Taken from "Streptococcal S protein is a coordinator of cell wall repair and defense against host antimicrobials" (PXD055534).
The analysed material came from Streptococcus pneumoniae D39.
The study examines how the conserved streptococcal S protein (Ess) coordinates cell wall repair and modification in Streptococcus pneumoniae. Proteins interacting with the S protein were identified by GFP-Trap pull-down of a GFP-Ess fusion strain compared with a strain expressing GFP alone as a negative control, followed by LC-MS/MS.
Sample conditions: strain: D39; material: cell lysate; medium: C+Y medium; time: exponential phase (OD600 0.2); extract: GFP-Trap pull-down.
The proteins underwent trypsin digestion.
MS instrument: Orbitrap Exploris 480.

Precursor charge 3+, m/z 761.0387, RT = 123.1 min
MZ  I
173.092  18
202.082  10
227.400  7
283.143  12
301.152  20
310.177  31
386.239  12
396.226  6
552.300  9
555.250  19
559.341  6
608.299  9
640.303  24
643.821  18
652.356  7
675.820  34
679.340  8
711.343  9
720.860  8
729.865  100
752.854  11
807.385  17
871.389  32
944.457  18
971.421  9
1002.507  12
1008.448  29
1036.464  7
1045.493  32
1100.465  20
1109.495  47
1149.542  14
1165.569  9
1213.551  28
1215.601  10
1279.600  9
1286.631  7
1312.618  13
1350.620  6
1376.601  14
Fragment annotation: 559.341 y5; 1002.507 y9; 1165.569 y10; 202.082 b2; 1279.600 b11; 1376.601 b12-H2O
Peptide candidates:
1. SNYAVTGLYFYDNDVVEIAK, 90%
PTMs: none; Elemental formula: C105H153N23O34; Precursor mass error: -0.3 ppm; Matched intensity: 9%; Bonds covered: 4 of 19; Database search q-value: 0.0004; From protein: Glucose-1-phosphate thymidylyltransferase (cps2L, Q9ZIH6); Residues: 166-185; Taxon: Streptococcus pneumoniae; Observed mass: 2280.094 Da